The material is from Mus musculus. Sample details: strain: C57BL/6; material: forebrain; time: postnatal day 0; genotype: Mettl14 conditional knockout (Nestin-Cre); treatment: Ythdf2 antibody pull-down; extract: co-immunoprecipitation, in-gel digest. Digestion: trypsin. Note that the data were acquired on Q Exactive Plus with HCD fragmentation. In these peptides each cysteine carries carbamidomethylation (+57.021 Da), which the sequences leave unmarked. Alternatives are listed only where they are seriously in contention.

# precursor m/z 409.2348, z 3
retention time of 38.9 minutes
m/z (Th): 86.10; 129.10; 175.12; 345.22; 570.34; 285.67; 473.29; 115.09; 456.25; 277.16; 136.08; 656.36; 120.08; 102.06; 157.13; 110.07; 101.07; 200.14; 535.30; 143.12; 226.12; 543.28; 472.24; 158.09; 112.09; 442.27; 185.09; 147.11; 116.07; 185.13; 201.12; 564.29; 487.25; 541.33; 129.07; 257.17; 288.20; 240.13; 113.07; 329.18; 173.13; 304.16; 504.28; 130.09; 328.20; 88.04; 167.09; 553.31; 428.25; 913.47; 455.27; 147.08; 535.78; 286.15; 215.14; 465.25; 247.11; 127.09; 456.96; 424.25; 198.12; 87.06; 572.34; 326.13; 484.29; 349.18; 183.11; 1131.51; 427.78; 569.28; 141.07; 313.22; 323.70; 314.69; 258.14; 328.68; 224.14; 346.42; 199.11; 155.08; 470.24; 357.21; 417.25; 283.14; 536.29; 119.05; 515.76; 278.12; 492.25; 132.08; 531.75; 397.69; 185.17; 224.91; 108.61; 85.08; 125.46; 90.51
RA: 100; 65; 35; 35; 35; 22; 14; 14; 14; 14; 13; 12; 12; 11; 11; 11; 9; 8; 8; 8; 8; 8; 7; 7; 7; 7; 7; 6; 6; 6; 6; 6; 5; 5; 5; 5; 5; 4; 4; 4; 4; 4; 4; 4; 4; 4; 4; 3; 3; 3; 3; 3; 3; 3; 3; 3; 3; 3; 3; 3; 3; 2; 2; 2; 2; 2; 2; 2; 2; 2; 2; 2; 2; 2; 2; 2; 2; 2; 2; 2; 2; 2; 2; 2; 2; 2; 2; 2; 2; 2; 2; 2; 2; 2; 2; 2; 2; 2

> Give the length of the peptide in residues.
Peptide length = 11 residues.

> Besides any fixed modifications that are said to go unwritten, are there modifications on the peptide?
No, none.

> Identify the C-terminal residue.
Residue: arginine (R).

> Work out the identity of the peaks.
y1 = 175.12 | y2 = 288.20 | y3 = 345.22 | y4 = 473.29 | y5 = 570.34 | y5^2 = 285.67 | y8 = 913.47 | b2 = 185.13 | b3 = 313.22 | b4 = 442.27 | b5 = 541.33 | b6 = 656.36 | b6^2 = 328.68 | y1-NH3 = 158.09 | y3-NH3 = 328.20 | y4-H2O = 455.27 | y4-NH3 = 456.25 | y5-NH3 = 553.31 | y5-NH3^2 = 277.16 | b4-H2O = 424.25 | a2 = 157.13 | internal PQ-CO = 198.12 | internal AK = 200.14 | internal PQ = 226.12 | internal KE-H2O = 240.13 | internal KE = 258.14 | internal PQG = 283.14 | internal AKE = 329.18 | internal KEV = 357.21 | internal AKEV = 428.25 | internal KEVD = 472.24 | imm(L/I) = 86.10 | imm(D) = 88.04 | imm(Q) = 101.07 | imm(E) = 102.06 | imm(R-NH3) = 112.09

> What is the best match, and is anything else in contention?
LAKEVDPQGLR [very high]

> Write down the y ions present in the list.
y1, y2, y3, y4, y5 and y8.

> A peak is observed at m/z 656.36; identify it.
Assignment for m/z 656.36: b6, i.e. the first 6 residues (LAKEVD), charge 1+.